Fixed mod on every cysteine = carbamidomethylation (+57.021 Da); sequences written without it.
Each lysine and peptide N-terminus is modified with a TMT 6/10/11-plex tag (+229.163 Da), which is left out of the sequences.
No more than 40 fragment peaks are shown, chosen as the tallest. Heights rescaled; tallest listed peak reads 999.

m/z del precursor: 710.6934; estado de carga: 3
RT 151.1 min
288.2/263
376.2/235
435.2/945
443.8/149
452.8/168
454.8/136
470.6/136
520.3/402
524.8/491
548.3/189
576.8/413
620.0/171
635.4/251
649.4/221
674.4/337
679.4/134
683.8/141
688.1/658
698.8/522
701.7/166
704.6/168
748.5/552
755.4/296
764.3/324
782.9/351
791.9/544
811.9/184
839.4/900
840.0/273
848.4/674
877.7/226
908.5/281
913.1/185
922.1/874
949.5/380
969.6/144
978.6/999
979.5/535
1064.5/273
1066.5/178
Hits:
  YLEICSADGQDTLFLR	firm, 99%
Chemical formula: C91[13C]4H149N22[15N]O30S
Monoisotopic mass: 2129.0666 Da
Error: -3.9 ppm
Matched intensity: 62%
Source protein: Alpha-1-syntrophin (SNTA1, Q13424)
Residues: 235-250
Protein's organism: Homo sapiens
Measured neutral mass: 2129.058 Da
Ion assignments: 978.6: b15^2, 435.2: y3, 839.4: b13-H2O^2, 922.1: b14^2, 848.4: b13^2, 748.5: y13^2 or b4, 791.9: b12^2, 949.5: y8, 782.9: b12-H2O^2, 764.3: y6, 908.5: b5, 1064.5: y9, 288.2: y2, 635.4: b3, 649.4: y5, 548.3: y4, 913.1: b14-H2O^2, 1066.5: b7, 620.0: b9^2, 969.6: b15-H2O^2, 683.8: b10^2, 454.8: b5^2

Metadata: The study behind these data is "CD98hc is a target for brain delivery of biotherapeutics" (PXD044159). Sample from Homo sapiens. Cleaved with trypsin. Acquisition details: instrument Orbitrap Fusion, fragmentation CID. Low-resolution MS/MS; allow 0.5 m/z on fragment masses.